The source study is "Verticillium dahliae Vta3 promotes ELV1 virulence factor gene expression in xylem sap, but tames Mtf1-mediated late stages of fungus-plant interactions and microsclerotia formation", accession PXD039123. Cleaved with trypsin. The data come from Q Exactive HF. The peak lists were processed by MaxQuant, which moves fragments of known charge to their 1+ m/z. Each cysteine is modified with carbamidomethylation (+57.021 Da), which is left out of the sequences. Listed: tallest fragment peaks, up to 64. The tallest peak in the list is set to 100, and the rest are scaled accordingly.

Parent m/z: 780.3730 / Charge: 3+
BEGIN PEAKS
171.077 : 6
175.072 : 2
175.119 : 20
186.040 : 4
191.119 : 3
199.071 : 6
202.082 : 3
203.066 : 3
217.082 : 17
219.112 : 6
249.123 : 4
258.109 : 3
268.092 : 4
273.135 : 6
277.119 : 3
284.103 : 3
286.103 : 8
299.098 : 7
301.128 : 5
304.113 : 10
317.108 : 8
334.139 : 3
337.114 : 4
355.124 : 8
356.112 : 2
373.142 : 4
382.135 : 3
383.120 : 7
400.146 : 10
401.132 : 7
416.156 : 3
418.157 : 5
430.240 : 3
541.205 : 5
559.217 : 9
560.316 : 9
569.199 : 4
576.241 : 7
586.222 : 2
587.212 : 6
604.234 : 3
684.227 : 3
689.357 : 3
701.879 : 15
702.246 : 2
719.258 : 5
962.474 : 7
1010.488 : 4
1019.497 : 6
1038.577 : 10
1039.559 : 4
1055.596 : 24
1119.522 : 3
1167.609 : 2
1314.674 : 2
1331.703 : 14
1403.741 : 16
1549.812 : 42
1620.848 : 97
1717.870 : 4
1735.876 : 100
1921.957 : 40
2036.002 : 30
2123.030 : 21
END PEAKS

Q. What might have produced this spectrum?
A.
* TN(deam)SNWDAFAFEPIRESQVAR - 98%

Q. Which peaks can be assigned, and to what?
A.
175.072  internal N(deam)S-CO
175.119  y1
191.119  internal AF-CO
199.071  b2-H2O
202.082  internal SN
203.066  internal N(deam)S
217.082  b2
219.112  internal AF
249.123  internal FE-CO
273.135  internal NW-CO
277.119  internal FE
286.103  b3-H2O
299.098  internal N(deam)SN-H2O
301.128  internal NW
304.113  b3
317.108  internal N(deam)SN
334.139  internal DAF
400.146  b4-H2O
401.132  b4-NH3
416.156  internal NWD
418.157  b4
560.316  y5
576.241  a5
586.222  b5-H2O
587.212  b5-NH3
604.234  b5
689.357  y6
701.879  y12^2
719.258  b6
1038.577  y9-NH3
1055.596  y9
1119.522  y19^2
1167.609  y10-NH3
1314.674  y11-NH3
1331.703  y11
1549.812  y13
1620.848  y14
1717.870  y15-H2O
1735.876  y15
1921.957  y16
2036.002  y17
2123.030  y18

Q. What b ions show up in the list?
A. b2, b3, b4, b5 and b6.

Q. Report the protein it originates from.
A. Thiamine thiazole synthase (thi4, U6EAH4), residues 35 to 54.